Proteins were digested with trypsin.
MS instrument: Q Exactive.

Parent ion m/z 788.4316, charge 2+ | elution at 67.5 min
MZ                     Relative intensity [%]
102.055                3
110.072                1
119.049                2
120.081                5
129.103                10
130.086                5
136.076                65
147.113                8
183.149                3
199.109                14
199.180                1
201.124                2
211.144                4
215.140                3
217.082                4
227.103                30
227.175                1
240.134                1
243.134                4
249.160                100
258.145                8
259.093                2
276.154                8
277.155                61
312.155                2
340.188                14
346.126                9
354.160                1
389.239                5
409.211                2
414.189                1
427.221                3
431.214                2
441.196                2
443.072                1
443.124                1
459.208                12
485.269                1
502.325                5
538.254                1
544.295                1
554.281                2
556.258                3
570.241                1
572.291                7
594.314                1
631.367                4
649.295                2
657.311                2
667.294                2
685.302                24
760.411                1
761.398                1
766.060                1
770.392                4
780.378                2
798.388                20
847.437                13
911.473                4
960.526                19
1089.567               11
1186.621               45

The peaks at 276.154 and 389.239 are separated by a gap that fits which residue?
That is a gap of 113.085, so it matches leucine or isoleucine (L/I) (residue mass 113.084).

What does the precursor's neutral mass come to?
A neutral mass of 1574.849 Da follows from (m/z − 1.00728) × 2.

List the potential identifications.
- YLLPELSEEIIEK (confident, 99%)

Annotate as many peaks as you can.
{"y1": 147.113, "y2": 276.154, "y3": 389.239, "y4": 502.325, "y5": 631.367, "y6": 760.411, "y7": 847.437, "y8": 960.526, "y9": 1089.567, "y10": 1186.621, "b2": 277.155, "y1-H2O": 129.103, "y1-NH3": 130.086, "y2-H2O": 258.145, "a2": 249.160, "internal-LP-CO": 183.149, "internal-PE-CO": 199.109, "internal-LL-CO": 199.180, "internal-LS": 201.124, "internal-LP": 211.144, "internal-EL-CO": 215.140, "internal-SE": 217.082, "internal-PE": 227.103, "internal-LL": 227.175, "internal-EL": 243.134, "internal-EE": 259.093, "internal-LPE": 340.188, "internal-SEE": 346.126, "internal-PELS": 427.221, "internal-ELSE": 459.208, "internal-PELSE": 556.258, "internal-PELSEE": 685.302, "immonium E": 102.055, "immonium Y": 136.076}

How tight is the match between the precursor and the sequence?
The deviation from the calculated m/z of 788.4294 is +2.7 ppm.

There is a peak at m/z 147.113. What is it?
The peak at m/z 147.113 is y1: the last residue (K), charge 1+.

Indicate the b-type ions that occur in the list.
b2.